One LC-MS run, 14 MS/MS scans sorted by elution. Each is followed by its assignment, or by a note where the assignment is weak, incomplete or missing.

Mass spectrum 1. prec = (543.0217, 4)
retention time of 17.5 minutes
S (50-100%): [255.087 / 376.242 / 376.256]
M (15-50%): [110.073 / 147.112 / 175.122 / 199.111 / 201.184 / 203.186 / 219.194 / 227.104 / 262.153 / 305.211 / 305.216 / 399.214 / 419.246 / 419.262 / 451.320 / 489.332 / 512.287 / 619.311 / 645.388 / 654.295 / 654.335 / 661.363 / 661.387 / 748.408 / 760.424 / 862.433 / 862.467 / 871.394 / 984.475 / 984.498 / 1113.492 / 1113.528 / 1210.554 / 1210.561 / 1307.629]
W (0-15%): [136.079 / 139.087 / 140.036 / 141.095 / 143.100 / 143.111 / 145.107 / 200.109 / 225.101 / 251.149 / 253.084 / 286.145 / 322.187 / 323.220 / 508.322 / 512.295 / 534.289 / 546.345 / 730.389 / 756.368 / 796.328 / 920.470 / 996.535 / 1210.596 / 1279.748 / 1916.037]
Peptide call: (itraq8)-ALGDSNPPEIDEDLHSR
Estimated confidence: almost certain
Mods: an iTRAQ 8-plex tag on the N-terminus; Elemental formula: C84[13C]7H145N26[15N]O34
Identified fragments:
376.256 b1
871.394 y7
110.073 imm. H
489.332 b2
1307.629 y11
1210.561 y10
399.214 y3
661.387 b4
175.122 y1
262.153 y2
984.475 y8
862.467 b6
1113.528 y9
748.408 b5
305.216 intact tag
730.389 b5-H2O
512.295 y4
200.109 y3^2
546.345 b3
756.368 y6

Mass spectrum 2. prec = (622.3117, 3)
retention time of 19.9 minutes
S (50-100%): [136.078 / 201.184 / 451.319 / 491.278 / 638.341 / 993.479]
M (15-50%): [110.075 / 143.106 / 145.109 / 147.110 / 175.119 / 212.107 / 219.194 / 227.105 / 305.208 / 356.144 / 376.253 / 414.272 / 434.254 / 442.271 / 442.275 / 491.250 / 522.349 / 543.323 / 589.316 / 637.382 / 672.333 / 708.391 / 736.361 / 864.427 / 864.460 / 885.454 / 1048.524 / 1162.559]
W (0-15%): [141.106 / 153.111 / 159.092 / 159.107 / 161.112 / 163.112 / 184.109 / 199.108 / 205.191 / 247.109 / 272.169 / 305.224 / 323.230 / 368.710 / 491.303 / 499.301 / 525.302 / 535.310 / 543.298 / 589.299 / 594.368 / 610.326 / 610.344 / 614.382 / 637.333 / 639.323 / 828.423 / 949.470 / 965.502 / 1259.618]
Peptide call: (itraq8)-ADFPEEYADAK(itraq8) as its M+1 isotope
Estimated confidence: almost certain
Mods: an iTRAQ 8-plex tag on the N-terminus and an iTRAQ 8-plex tag on K11; Elemental formula: C70[13C]14H126N18[15N]2O27
Identified fragments:
136.078 imm. Y
638.341 b3
491.278 b2
993.479 b6
451.319 y1
637.382 y3
376.253 b1
522.349 y2
356.144 int PEE
736.361 y10-NH3^2
864.427 b5
610.344 a3

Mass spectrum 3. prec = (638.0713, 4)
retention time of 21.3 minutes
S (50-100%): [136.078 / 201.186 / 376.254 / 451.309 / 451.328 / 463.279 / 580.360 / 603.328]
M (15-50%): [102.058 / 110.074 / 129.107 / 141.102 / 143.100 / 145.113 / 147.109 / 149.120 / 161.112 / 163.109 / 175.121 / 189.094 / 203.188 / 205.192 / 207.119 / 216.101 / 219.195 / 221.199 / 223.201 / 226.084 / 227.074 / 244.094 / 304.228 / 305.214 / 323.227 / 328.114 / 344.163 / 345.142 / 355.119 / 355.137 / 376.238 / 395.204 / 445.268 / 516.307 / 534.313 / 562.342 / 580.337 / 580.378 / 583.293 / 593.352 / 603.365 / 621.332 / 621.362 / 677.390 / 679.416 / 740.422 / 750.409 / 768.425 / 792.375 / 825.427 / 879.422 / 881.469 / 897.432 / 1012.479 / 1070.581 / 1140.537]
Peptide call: (itraq8)-ASASFEN(deam)QLSQEASDVEK(itraq8)
Estimated confidence: highly likely
Mods: an iTRAQ 8-plex tag on the N-terminus, deamidation on N7 and an iTRAQ 8-plex tag on K18; Elemental formula: C94[13C]14H173N27[15N]2O41
Identified fragments:
603.328 b4-H2O
451.309 y1
376.254 b1
580.360 y2
463.279 b2
621.362 b4
534.313 b3
768.425 b5
562.342 y2-H2O
445.268 b2-H2O
516.307 b3-H2O
740.422 a5
679.416 y3
881.469 y5
593.352 a4
345.142 int SQE
1012.479 b7
1140.537 b8
750.409 b5-H2O

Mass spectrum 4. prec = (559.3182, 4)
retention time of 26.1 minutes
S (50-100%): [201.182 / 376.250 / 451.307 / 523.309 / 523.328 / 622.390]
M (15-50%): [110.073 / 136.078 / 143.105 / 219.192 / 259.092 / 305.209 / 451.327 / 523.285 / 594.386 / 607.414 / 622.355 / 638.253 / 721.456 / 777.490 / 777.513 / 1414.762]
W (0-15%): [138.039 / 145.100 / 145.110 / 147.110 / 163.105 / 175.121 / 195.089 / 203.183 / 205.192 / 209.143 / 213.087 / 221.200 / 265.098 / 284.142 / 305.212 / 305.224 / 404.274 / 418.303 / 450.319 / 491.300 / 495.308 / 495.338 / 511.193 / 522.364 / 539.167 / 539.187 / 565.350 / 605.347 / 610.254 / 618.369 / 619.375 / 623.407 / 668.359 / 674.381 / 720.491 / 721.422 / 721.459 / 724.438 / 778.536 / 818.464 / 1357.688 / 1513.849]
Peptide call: (itraq8)-AFVVVGDGN(deam)GHVGLGVK(itraq8)
Estimated confidence: highly likely
Mods: an iTRAQ 8-plex tag on the N-terminus, deamidation on N9 and an iTRAQ 8-plex tag on K17; Elemental formula: C87[13C]14H164N26[15N]2O28
Identified fragments:
622.390 b3
376.250 b1
523.309 b2
451.327 y1
721.456 b4
110.073 imm. H
777.513 y5
1414.762 y12
594.386 a3
607.414 y3
305.212 intact tag
720.491 y4
1513.849 y13

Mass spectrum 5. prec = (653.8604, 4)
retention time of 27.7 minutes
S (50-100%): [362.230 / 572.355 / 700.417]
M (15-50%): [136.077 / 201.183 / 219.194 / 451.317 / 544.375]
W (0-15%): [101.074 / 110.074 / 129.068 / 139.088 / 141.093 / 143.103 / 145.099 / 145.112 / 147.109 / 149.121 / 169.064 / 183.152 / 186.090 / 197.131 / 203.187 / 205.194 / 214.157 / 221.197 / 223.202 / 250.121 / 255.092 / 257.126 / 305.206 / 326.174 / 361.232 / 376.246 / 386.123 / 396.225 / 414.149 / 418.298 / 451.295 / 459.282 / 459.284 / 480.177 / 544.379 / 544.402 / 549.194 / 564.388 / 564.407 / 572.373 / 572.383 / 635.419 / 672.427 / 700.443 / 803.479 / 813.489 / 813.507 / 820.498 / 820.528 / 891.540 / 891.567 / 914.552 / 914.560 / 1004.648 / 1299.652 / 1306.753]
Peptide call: (itraq8)-GPIQLTSN(deam)SNYQLAGQAIK(itraq8)
Estimated confidence: less likely
Competing matches: (itraq8)-GPIQLTSNSN(deam)YQLAGQAIK(itraq8) (less likely); (itraq8)-GPIQLTSNSNYQLAGQAIK(itraq8) as its M+1 isotope (less likely); (itraq8)-GPIQLTSNSNYQ(deam)LAGQAIK(itraq8) (less likely)
Either deamidation, or the instrument picked a heavier isotope.
Identified fragments (top candidate):
362.230 b1
700.417 b4
451.317 y1
136.077 imm. Y
544.375 a3
257.126 int AGQ
459.284 b2
564.407 y2
820.528 y5
813.507 b5
572.373 b3
891.567 y6
803.479 y5-NH3
1004.648 y7
914.560 b6

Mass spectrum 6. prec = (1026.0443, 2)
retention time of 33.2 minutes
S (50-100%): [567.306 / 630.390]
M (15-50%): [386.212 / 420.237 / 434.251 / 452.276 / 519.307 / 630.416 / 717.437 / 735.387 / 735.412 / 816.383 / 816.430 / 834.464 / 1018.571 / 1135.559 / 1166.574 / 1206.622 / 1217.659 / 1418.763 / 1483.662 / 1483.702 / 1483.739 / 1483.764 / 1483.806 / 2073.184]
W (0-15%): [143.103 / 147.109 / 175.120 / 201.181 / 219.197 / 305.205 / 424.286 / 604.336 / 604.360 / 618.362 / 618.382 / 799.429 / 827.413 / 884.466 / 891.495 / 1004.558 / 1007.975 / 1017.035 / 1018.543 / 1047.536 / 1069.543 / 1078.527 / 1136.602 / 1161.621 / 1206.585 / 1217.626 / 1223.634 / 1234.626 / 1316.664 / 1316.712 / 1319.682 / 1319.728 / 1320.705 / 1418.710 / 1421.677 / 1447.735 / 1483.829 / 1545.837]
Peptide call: (itraq8)-EGLMVGISSGAN(deam)TVAALR
Estimated confidence: highly likely
Mods: an iTRAQ 8-plex tag on the N-terminus and deamidation on N12; Elemental formula: C80[13C]7H151N24[15N]O29S
Identified fragments:
630.390 y6
434.251 b1
834.464 b5
735.412 b4
1217.659 y13
604.360 b3
175.120 y1
891.495 b6
1017.035 precursor-H2O^2
1316.712 y14
1047.536 y11
799.429 y8-NH3
1004.558 b7
1447.735 y15

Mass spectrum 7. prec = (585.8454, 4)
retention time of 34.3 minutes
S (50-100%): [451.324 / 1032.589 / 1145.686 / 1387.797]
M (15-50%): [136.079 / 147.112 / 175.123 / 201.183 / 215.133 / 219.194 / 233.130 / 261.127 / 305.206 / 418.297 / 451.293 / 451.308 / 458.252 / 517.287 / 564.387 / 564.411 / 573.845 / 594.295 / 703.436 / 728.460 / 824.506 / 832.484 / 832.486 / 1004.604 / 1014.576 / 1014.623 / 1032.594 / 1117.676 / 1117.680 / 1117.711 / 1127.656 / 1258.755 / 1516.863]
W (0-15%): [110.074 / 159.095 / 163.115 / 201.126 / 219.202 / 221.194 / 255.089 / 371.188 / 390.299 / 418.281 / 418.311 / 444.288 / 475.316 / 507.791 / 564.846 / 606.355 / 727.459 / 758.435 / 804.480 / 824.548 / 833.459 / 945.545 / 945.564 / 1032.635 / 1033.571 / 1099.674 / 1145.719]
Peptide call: (itraq8)-RLEELSLLEQPYIK(itraq8) as its M+1 isotope
Estimated confidence: almost certain
Mods: an iTRAQ 8-plex tag on the N-terminus and an iTRAQ 8-plex tag on K14; Elemental formula: C93[13C]14H179N25[15N]2O30
Identified fragments:
451.324 y1
1145.686 b7
1387.797 b9
1258.755 b8
1014.576 b6-H2O
564.411 y2
1032.594 b6
1127.656 b7-H2O
1117.680 a7
824.506 y4
832.484 b4
728.460 y3 iso1
1004.604 a6
703.436 b3
507.791 b6-H2O^2
758.435 b10^2
727.459 y3
804.480 a4
945.564 b5
371.188 int LEQ

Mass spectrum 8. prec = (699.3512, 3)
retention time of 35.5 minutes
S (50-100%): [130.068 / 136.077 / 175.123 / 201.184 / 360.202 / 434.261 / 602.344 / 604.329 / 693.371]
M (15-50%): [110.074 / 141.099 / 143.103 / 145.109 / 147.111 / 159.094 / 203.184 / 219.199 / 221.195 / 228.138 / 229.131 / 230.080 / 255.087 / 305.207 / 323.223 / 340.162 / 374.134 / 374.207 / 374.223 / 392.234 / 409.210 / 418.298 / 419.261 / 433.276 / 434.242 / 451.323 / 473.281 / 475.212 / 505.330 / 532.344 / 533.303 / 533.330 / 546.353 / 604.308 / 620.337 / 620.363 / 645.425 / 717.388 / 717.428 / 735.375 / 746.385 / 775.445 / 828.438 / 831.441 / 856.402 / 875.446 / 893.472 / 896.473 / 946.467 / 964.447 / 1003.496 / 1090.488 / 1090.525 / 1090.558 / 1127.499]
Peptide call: (itraq8)-EVSWSISGDNLMVQAR
Estimated confidence: almost certain
Mods: an iTRAQ 8-plex tag on the N-terminus; Elemental formula: C83[13C]7H146N25[15N]O29S
Identified fragments:
434.261 b1
693.371 precursor-H2O^3
604.329 y5
602.344 b3-H2O
159.094 imm. W
1090.525 y10
893.472 b5
533.330 b2
875.446 b5-H2O
620.363 b3
473.281 y4
1003.496 y9
946.467 y8
505.330 a2
229.131 y2-NH3
831.441 y7
374.207 y3

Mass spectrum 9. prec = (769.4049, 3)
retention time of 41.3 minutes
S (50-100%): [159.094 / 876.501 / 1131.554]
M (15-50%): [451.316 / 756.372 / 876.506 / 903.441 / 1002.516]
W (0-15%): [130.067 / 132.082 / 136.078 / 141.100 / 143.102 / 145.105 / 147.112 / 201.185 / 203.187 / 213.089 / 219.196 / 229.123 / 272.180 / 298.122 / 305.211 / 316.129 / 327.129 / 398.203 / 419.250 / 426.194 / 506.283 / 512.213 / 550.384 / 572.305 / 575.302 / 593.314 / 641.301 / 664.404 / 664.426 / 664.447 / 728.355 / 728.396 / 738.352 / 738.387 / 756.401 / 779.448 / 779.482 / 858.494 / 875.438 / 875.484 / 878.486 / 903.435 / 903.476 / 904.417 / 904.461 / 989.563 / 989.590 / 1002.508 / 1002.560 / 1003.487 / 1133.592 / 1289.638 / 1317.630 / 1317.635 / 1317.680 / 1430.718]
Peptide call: (itraq8)-NSSYFVEWIPN(deam)NVK(itraq8)
Estimated confidence: almost certain
Mods: an iTRAQ 8-plex tag on the N-terminus, deamidation on N11 and an iTRAQ 8-plex tag on K14; Elemental formula: C93[13C]14H160N24[15N]2O30
Identified fragments:
1131.554 b7
159.094 imm. W
903.441 b5
451.316 y1
756.372 b4
1002.516 b6
876.506 y5
664.426 y3
327.129 int PN(deam)N
1317.635 b8
593.314 b3
419.250 b1
1430.718 b9
779.448 y4
575.302 b3-H2O
550.384 y2
426.194 int PN(deam)NV
305.211 intact tag
506.283 b2
136.078 imm. Y
1289.638 a8
316.129 int EW
989.590 y6

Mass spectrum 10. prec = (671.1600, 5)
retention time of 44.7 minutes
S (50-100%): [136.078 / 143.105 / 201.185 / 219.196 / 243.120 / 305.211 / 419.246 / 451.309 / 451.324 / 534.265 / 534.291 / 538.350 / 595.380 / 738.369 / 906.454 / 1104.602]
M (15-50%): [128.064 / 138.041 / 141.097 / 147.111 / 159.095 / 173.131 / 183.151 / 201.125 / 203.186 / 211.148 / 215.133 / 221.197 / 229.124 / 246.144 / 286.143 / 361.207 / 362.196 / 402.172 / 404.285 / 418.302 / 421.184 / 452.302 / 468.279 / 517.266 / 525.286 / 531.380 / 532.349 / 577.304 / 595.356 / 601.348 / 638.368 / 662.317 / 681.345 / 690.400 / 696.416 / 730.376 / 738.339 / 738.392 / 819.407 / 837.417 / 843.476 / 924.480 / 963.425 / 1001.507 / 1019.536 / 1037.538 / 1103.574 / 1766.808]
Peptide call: (itraq8)-NDFGVSIYPLVPGHEIVGEVTEVGSK(itraq8) as its M+1 isotope
Estimated confidence: highly likely
Mods: an iTRAQ 8-plex tag on the N-terminus and an iTRAQ 8-plex tag on K26; Elemental formula: C138[13C]14H240N36[15N]2O46
Identified fragments:
136.078 imm. Y
738.369 b4
451.324 y1
534.291 b2
906.454 b6-H2O
534.265 int PGHEI
595.380 y3
538.350 y2
421.184 int PGHE
1019.536 b7-H2O
924.480 b6
681.345 b3
1037.538 b7
601.348 int PLVPGH
517.266 b2-NH3

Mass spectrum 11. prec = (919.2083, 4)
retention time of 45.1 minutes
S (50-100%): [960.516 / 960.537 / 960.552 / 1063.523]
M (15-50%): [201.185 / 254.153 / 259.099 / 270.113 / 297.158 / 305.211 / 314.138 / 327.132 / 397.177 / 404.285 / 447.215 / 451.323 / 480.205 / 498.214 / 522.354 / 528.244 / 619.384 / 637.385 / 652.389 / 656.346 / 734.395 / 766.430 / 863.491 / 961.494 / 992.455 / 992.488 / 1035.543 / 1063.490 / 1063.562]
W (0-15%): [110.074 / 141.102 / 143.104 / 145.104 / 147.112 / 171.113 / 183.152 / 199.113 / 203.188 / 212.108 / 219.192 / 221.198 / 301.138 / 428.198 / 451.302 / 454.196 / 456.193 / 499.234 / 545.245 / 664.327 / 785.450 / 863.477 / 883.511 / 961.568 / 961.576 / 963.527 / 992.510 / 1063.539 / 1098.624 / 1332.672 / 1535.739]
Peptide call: (itraq8)-VSQN(deam)GSNAPGDGFAFFIAPTDTTIPPNSGGK(itraq8)
Estimated confidence: highly likely
Mods: an iTRAQ 8-plex tag on the N-terminus, deamidation on N4 and an iTRAQ 8-plex tag on K31; Elemental formula: C149[13C]14H249N41[15N]2O53
Identified fragments:
960.537 y7
960.516 y16^2
404.285 b1
734.395 b4
451.323 y1
766.430 y5
652.389 y4
305.211 intact tag
992.488 b7
863.491 y6
1332.672 y24-H2O^2
1063.539 b8

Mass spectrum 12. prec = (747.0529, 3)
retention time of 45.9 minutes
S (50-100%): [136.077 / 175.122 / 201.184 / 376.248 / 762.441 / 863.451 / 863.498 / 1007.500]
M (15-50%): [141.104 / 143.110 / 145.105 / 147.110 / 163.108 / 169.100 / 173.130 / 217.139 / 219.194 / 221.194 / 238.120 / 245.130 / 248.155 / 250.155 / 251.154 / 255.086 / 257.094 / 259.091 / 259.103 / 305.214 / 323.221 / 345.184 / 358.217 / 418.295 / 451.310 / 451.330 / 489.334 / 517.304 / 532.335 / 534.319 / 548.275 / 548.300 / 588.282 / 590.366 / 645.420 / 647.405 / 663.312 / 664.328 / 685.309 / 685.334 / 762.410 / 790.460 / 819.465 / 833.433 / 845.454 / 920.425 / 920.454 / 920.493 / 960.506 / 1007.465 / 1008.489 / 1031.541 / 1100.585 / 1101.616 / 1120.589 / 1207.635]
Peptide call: (itraq8)-ALTGDTPASLSSGLDELMR as its M+1 isotope
Estimated confidence: almost certain
Mods: an iTRAQ 8-plex tag on the N-terminus; Elemental formula: C87[13C]7H160N25[15N]O34S
Identified fragments:
762.441 b5
376.248 b1
175.122 y1
833.433 y7
489.334 b2
1007.465 y9
305.214 intact tag
920.454 y8
845.454 b6-H2O
1100.585 b9-H2O
663.312 y5
647.405 b4

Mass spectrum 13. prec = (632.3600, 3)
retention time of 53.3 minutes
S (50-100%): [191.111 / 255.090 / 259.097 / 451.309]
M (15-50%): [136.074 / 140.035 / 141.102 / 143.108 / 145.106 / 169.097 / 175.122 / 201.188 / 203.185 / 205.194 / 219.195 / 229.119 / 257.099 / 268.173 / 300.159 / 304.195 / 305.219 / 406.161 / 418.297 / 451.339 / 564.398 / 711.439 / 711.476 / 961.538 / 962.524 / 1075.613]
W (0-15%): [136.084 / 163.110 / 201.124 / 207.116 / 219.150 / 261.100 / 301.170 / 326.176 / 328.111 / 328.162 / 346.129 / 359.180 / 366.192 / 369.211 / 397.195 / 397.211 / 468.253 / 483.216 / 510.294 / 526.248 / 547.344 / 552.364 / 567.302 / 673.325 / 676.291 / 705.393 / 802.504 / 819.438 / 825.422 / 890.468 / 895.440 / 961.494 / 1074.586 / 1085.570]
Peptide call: IGEIPAVEEFVFLK(itraq8)
Estimated confidence: about even
Identified fragments:
564.398 y2
300.159 b3
711.476 y3
1085.570 b10
510.294 b5

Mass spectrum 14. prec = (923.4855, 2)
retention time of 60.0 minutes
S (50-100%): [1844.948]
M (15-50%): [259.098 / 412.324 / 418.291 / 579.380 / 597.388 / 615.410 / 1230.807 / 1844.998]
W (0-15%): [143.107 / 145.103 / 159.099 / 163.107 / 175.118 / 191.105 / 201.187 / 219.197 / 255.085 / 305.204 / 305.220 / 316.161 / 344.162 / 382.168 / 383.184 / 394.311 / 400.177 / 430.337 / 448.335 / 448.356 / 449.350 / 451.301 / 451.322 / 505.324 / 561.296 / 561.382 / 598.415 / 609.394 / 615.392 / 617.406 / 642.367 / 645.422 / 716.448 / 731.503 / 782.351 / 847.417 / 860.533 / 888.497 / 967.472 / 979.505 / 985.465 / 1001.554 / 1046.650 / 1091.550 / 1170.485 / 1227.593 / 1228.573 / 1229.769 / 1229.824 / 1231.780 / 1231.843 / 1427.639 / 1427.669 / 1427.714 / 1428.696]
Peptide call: (itraq8)-ISLLEWFANEYR as its M+1 isotope
Estimated confidence: about even
Identified fragments:
1844.998 precursor
418.291 b1
175.118 y1
860.533 b5
505.324 b2
731.503 b4
1427.714 y11
985.465 y7
782.351 y6-NH3
1227.593 y9

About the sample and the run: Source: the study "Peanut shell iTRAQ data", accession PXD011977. Sample source (organism): Arachis hypogaea. Sample conditions: run type: fraction series; material: shell; extract: high-pH reversed-phase peptide fraction; itraq channels: mixed treatment conditions. Enzyme used for proteolysis: trypsin. Which instrument? TripleTOF 5600.